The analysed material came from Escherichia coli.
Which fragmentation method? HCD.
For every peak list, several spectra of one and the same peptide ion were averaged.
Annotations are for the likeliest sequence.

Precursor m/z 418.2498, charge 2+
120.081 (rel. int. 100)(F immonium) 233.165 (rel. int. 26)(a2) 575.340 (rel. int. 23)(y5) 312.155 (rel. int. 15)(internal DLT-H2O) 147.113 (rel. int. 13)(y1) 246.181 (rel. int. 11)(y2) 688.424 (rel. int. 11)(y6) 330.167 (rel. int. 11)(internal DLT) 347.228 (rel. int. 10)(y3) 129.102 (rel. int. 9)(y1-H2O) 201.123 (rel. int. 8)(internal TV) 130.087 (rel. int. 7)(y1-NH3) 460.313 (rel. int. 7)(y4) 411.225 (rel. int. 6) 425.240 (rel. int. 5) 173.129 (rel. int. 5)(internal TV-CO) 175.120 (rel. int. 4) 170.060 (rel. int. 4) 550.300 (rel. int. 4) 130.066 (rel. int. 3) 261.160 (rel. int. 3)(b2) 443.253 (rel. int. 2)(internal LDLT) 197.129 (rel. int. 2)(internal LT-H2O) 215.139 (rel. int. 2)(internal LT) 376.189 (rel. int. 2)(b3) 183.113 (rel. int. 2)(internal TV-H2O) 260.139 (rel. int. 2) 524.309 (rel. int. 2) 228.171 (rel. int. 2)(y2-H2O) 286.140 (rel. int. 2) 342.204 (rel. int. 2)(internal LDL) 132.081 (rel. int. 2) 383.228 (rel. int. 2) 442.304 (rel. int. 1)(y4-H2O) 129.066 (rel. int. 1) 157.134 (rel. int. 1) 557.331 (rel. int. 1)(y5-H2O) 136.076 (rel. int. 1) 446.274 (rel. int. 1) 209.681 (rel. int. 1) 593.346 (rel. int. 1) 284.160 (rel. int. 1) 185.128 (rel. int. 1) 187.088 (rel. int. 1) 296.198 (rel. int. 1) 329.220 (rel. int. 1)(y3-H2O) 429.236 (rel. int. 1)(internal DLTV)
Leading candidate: FLDLTVK
Posterior probability: 0.99
Not ruled out: -
Mods: none
Molecular formula: C40H66N8O11
Monoisotopic mass: 834.4851 Da
Matched intensity: 85%
Cleavages seen: 6 of 6
Protein's organism: Escherichia coli
Order not fixed by the main ion series: none